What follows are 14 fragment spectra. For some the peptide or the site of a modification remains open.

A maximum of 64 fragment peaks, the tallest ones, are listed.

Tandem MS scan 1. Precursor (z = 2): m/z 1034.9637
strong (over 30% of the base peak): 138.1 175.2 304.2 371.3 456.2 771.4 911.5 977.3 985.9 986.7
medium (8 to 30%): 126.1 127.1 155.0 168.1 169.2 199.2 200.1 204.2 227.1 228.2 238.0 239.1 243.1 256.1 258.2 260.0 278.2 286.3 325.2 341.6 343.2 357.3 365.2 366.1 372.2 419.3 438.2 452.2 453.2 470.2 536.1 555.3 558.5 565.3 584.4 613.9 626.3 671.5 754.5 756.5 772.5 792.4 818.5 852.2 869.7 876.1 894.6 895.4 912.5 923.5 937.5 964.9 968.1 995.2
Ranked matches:
- GPTSTSVDSIDGT(ph)PVRDER [95%]
Monoisotopic mass: 2067.9110 Da
Matched intensity: 30%
Cleavages seen: 6 of 18
Neutral mass: 2067.913 Da
Fragment ions: a2 = 127.1 | y1 = 175.2 | a3 = 228.2 | b3 = 256.1 | y2 = 304.2 | b4-H2O = 325.2 | b4 = 343.2 | y3 = 419.3 | y6-NH3 = 754.5 | y6 = 771.4 | y6 isotope = 772.5 | y8-H3PO4 = 911.5 | y8-H3PO4 isotope = 912.5 | precursor-H3PO4++ = 985.9

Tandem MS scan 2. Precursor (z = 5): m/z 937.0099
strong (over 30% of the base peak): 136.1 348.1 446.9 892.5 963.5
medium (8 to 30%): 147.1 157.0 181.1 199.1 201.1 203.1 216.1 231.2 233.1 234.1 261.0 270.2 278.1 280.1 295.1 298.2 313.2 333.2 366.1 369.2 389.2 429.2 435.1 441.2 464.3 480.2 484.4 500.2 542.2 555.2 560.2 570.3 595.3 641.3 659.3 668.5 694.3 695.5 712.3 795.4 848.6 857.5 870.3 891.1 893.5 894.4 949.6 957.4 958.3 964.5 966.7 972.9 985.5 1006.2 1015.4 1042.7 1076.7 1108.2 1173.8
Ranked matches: unassigned
Neutral mass: 4680.013 Da

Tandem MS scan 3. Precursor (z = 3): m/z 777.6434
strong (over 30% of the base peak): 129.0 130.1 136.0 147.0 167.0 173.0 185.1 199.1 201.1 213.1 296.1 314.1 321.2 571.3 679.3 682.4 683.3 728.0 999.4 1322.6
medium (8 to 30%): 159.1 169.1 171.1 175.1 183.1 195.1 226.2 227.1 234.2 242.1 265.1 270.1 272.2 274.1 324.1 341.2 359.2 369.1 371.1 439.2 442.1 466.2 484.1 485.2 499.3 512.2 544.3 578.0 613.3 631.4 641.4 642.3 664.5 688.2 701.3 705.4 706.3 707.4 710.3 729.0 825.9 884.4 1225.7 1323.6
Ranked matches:
- EAAPDTGAEPS(ph)PEDSDPTYSSK [80%]
- EAAPDT(ph)GAEPSPEDSDPTYSSK [20%]
Neutral mass: 2329.908 Da
Fragment ions under the best match: imm. Y = 136.0 | y1 = 147.0 | a2 = 173.0 | b2-H2O = 183.1 | b4++ = 185.1 | b2 = 201.1 | y2 = 234.2 | b3 = 272.2 | y3 = 321.2 | a4 = 341.2 | b4 = 369.1 | b5-H2O or y4-H2O = 466.2 | y4 or b5 = 484.1 | y11++ = 613.3 | y6-H2O = 664.5 | y6 = 682.4 | y6 isotope = 683.3 | y8 = 884.4 | y9 = 999.4 | y11 = 1225.7

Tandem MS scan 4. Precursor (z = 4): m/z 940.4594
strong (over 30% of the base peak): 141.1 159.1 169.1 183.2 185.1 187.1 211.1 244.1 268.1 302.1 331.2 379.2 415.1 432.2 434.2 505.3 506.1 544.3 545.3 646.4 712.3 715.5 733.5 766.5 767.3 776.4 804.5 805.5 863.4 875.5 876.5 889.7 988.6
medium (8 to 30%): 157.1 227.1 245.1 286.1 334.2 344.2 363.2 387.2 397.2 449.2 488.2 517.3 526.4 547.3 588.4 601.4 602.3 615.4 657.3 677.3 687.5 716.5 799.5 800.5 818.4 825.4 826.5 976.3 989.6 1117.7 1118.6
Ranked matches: not identified
Neutral mass: 3757.808 Da

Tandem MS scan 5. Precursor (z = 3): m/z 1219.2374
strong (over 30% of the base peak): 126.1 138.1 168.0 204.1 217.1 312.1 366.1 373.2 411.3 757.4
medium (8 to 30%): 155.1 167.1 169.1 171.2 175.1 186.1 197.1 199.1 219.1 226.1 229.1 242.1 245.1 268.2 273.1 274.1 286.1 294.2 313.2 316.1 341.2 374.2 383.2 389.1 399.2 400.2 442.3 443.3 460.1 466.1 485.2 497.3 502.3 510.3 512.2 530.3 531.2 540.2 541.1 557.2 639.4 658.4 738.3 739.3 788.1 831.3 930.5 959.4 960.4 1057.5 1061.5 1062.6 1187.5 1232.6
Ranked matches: unknown
Neutral mass: 3654.690 Da

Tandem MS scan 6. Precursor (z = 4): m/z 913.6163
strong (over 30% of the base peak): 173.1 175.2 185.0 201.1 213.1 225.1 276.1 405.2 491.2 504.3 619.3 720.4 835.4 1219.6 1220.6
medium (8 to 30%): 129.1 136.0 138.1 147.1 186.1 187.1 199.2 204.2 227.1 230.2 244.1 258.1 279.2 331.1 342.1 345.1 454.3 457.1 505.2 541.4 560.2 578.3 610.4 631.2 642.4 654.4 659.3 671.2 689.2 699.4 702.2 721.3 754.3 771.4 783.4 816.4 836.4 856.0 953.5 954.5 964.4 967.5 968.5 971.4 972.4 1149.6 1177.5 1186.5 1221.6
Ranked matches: unassigned
Neutral mass: 3650.436 Da

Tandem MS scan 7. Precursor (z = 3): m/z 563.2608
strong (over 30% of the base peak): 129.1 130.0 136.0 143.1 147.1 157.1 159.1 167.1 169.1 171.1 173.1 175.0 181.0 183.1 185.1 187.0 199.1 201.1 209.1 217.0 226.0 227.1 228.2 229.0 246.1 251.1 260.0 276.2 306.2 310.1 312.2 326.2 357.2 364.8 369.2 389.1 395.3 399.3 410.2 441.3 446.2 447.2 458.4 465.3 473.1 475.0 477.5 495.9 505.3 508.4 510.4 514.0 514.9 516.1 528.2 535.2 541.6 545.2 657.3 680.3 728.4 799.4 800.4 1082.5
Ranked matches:
- T(ph)PEVVPSVAAEESHR [95%]
Monoisotopic mass: 1686.7614 Da
Matched intensity: 15%
Cleavages seen: 8 of 14
Neutral mass: 1686.761 Da
Fragment ions: y1 = 175.0 | a2 = 251.1 | y2 = 312.2 | y3 = 399.3 | y4 = 528.2 | y5 = 657.3 | y6 = 728.4 | y7 = 799.4 | y10 = 1082.5

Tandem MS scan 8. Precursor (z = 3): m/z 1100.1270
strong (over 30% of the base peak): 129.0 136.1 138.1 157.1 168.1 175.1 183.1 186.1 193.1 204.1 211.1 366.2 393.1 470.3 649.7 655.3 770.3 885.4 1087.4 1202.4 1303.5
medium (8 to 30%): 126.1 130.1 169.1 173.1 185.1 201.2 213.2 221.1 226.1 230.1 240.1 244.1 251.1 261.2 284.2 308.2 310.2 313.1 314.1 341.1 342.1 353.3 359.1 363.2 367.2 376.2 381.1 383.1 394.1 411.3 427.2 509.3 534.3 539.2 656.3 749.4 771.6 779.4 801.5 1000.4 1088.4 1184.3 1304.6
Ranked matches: unassigned
Neutral mass: 3297.359 Da

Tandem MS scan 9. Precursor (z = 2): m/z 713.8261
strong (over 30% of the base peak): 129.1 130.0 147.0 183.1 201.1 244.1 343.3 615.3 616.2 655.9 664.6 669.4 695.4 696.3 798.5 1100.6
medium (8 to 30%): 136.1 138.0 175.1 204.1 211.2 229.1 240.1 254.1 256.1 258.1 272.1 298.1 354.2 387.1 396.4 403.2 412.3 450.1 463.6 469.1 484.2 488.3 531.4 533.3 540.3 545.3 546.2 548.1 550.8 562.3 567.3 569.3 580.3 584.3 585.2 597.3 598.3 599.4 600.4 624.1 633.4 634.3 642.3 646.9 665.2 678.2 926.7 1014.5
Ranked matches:
- EVSSKEEQS(ph)PVK [98%]
Monoisotopic mass: 1425.6389 Da
Matched intensity: 32%
Cleavages seen: 5 of 11
Neutral mass: 1425.638 Da
Fragment ions: y1-H2O = 129.1 | y1 = 147.0 | a2 = 201.1 | b2-H2O = 211.2 | b2 = 229.1 | b3-H2O = 298.1 | y3 = 343.3 | b4 = 403.2 | y4-H3PO4 = 412.3 | b5 = 531.4 | y5-H3PO4 = 540.3 | b6-H2O = 642.3 | precursor-H3PO4++ = 664.6 | y6-H3PO4 = 669.4 | y7-H3PO4 = 798.5 | y10-H3PO4 = 1100.6

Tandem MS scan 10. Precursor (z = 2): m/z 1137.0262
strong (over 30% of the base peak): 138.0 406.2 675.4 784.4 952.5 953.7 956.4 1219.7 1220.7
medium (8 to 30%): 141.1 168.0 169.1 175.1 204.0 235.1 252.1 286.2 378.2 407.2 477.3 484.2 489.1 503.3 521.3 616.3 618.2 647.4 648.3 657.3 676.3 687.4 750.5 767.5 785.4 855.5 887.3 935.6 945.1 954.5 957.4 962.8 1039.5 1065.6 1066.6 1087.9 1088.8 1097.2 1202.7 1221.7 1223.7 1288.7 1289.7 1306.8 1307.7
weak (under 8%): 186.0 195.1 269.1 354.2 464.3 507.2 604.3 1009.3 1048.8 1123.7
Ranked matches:
- APTPGGGHPDS(ph)PGLPAPAGQQQR [98%]
Monoisotopic mass: 2272.0386 Da
Matched intensity: 68%
Cleavages seen: 11 of 22
Neutral mass: 2272.038 Da
Fragment ions: a2 = 141.1 | b2 = 169.1 | y1 = 175.1 | b3-H2O = 252.1 | y2-NH3 = 286.2 | b5-H2O = 406.2 | b5-H2O isotope = 407.2 | b6-NH3 = 464.3 | y5 = 616.3 | a8 = 647.4 | b8-H2O = 657.3 | b8 = 675.4 | b8 isotope = 676.3 | y6 = 687.4 | y7-NH3 = 767.5 | y7 = 784.4 | y7 isotope = 785.4 | y8 = 855.5 | b10 = 887.3 | y9-NH3 = 935.6 | y19-H2O++ = 945.1 | y9 = 952.5 | y9 isotope = 953.7 | b11-H3PO4 = 956.4 | b11-H3PO4 isotope = 957.4 | y10 = 1065.6 | y10 isotope = 1066.6 | y12-NH3 = 1202.7 | y12 = 1219.7 | y12 isotope = 1220.7 | b14-H3PO4 = 1223.7 | y13-H3PO4 = 1288.7 | y13-H3PO4 isotope = 1289.7

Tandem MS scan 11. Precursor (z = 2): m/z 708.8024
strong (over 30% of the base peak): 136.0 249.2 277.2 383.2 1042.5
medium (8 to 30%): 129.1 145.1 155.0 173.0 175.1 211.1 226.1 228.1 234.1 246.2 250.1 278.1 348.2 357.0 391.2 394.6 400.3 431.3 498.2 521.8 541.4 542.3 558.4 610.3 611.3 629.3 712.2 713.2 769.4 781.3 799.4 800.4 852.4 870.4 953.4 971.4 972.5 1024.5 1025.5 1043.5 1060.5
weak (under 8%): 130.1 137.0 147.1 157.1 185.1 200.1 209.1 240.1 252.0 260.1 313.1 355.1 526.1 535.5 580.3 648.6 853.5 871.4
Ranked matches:
- YLATAST(ph)MDHAR [70%]
- YLATAS(ph)TMDHAR [25%]
Neutral mass: 1415.590 Da
Fragment ions under the best match: y1-H2O = 157.1 | y1 = 175.1 | y2-H2O = 228.1 | y2 = 246.2 | a2 = 249.2 | b2-NH3 = 260.1 | b2 = 277.2 | b3 = 348.2 | y3 = 383.2 | y7-H3PO4++ = 400.3 | b4-H2O = 431.3 | y4 = 498.2 | y10-H3PO4++ = 521.8 | y9++ = 535.5 | y5-H2O = 611.3 | y5 = 629.3 | y7-H3PO4 = 799.4 | y7-H3PO4 isotope = 800.4 | y8-H3PO4 = 870.4 | y8-H3PO4 isotope = 871.4 | y9-H3PO4 = 971.4 | y9-H3PO4 isotope = 972.5 | y10-H3PO4 = 1042.5 | y10-H3PO4 isotope = 1043.5

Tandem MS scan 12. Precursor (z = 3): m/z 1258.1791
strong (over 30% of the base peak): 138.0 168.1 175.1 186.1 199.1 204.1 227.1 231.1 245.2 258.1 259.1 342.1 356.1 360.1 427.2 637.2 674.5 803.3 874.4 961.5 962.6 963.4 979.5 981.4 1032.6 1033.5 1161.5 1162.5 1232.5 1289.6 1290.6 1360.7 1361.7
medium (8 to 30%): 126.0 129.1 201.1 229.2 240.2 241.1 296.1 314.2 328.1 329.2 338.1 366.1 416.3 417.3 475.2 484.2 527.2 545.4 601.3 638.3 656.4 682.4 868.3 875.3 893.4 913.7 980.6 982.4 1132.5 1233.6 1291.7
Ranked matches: no confident match
Neutral mass: 3771.515 Da

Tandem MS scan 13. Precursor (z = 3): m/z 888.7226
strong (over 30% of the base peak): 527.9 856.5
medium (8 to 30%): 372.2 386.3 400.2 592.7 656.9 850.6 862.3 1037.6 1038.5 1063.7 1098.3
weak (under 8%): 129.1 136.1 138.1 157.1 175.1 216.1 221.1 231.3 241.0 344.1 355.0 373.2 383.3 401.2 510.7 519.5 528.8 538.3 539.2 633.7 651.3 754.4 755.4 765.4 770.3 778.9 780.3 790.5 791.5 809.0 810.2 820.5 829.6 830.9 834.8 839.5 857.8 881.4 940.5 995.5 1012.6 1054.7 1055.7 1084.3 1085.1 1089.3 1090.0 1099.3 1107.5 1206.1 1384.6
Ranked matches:
- SQRPS(ph)LEEESEEEPGEGGTRPGAR [80%]
- SQRPSLEEES(ph)EEEPGEGGTRPGAR [15%]
Neutral mass: 2663.146 Da
Fragment ions under the best match: y1 = 175.1 | b2 = 216.1 | a3 = 344.1 | b3 = 372.2 | b3 isotope = 373.2 | y4-NH3 = 383.3 | y8++ = 386.3 | y4 = 400.2 | y4 isotope = 401.2 | y11++ = 527.9 | y12++ = 592.7 | b6-H3PO4 = 651.3 | y13++ = 656.9 | y8-NH3 = 754.4 | b7-H3PO4 = 780.3 | y16++ = 829.6 | precursor-H3PO4+++ = 856.5 | y10-NH3 = 940.5 | y11-NH3 = 1037.6 | y11 = 1054.7 | y11 isotope = 1055.7 | y20++ or y21-H3PO4++ = 1098.3

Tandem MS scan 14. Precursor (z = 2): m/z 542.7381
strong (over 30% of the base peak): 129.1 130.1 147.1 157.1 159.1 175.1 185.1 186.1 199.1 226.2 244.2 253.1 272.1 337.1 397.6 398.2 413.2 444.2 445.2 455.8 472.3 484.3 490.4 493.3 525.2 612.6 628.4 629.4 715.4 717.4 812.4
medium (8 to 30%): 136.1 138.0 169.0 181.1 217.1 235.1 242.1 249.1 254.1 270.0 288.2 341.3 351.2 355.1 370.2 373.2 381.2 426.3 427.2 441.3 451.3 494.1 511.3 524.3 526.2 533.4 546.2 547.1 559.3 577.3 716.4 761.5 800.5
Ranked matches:
- SSPSS(ph)SPSLR [55%]
- SSPSSS(ph)PSLR [30%]
- SSPS(ph)SSPSLR [10%]
Neutral mass: 1083.462 Da
Fragment ions under the best match: a2 = 147.1 | b2-H2O or y1-H2O = 157.1 | y1 or b2 = 175.1 | a3 = 244.2 | b3 = 272.1 | y2 = 288.2 | b4-H2O = 341.3 | y8++ = 455.8 | y4 = 472.3 | y5 = 559.3 | y6-H3PO4 = 628.4 | y7-H3PO4 = 715.4 | y7-H3PO4 isotope = 716.4 | y8-H3PO4 or b9-H3PO4 = 812.4

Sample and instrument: The sample was taken from Mus musculus. The mass spectrometer was Orbitrap Fusion Lumos. Fragment m/z values are accurate only to about 0.5.